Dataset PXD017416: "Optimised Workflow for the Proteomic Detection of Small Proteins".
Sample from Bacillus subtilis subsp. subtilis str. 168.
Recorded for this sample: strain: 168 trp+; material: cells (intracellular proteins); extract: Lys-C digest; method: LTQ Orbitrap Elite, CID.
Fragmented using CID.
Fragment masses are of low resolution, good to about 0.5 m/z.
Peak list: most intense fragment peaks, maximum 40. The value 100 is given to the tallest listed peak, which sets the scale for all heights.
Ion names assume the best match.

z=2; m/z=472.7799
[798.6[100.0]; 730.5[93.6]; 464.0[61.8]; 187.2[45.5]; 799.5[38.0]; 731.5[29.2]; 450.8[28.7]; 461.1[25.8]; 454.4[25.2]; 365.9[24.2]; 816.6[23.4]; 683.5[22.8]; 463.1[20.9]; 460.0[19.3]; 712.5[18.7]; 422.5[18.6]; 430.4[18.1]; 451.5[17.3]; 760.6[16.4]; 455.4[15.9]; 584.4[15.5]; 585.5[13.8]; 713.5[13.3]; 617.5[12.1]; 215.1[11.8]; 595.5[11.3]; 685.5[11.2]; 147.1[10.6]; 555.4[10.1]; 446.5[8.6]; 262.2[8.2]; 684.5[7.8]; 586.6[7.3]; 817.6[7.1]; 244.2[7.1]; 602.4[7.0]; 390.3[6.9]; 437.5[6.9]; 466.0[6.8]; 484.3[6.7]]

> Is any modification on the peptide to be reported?
Modifications to report: none.

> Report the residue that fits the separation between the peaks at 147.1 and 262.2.
The spacing of 115.1 matches aspartate (D), whose residue mass is 115.0.

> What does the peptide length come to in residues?
Peptide length = 9 residues.

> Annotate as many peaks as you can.
798.6	b8
730.5	y7
464.0	parent-H2O 2+
187.2	a2
799.5	b8 iso1
731.5	y7 iso1
365.9	y7 2+
683.5	b7
712.5	y7-H2O
422.5	y8 2+
617.5	y6
215.1	b2
147.1	y1
555.4	b5
262.2	y2
684.5	b7 iso1
244.2	y2-H2O
390.3	y4
484.3	b4

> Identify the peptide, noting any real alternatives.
{"TILRAGADK": "almost certain, 99%"}